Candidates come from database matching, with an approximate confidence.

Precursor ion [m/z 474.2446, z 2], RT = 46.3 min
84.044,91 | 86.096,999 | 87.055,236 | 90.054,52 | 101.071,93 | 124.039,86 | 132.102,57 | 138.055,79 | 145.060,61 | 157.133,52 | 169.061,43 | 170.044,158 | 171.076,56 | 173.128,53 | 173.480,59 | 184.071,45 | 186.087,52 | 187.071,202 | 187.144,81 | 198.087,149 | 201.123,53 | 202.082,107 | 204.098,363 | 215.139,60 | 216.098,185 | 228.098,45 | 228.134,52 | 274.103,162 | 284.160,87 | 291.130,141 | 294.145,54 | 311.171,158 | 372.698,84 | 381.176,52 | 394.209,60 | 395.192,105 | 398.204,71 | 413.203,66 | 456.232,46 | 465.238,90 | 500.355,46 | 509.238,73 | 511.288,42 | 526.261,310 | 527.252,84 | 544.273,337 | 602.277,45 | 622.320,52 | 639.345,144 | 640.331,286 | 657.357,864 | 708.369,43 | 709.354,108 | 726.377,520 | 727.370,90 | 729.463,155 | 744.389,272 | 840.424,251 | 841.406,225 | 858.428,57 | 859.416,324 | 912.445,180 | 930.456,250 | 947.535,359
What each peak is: {"y1": 90.054, "y2": 204.098, "y3": 291.130, "b2": 216.098, "b5": 544.273, "b6": 657.357, "b7": 744.389, "b8": 858.428, "y2-H2O": 186.087, "y2-NH3": 187.071, "y3-NH3": 274.103, "y6-NH3": 602.277, "b2-H2O": 198.087, "b3-H2O": 311.171, "b4-NH3": 413.203, "b5-H2O": 526.261, "b6-H2O": 639.345, "b6-NH3": 640.331, "b7-H2O": 726.377, "b8-H2O": 840.424, "b8-NH3": 841.406, "a1": 101.071, "precursor-H2O 2+": 465.238, "internal-SI-CO": 173.128, "internal-SN-H2O": 184.071, "internal-IT-CO": 187.144, "internal-SI": 201.123, "internal-SN": 202.082, "internal-IT": 215.139, "internal-NL": 228.134, "Q-NH3 immonium": 84.044, "L/I immonium": 86.096, "N immonium": 87.055}
Proposed sequence: QSITNLSNA
Estimated confidence: almost certain
Mods: none; Molecular formula: C38H66N12O16; Precursor error: +2.8 ppm; Bond coverage: 5 of 8

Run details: Organism of origin: Homo sapiens. The sample: run type: fraction series; strain: SK-N-MC expressing HLA-A*02:01; material: cells; health: Ewing sarcoma; treatment: untreated; extract: HLA class I peptides (bb7.2 immunoprecipitation); fraction: 2. Which protease was used? None; the peptides were measured undigested. Mass spectrometer used: Orbitrap Fusion.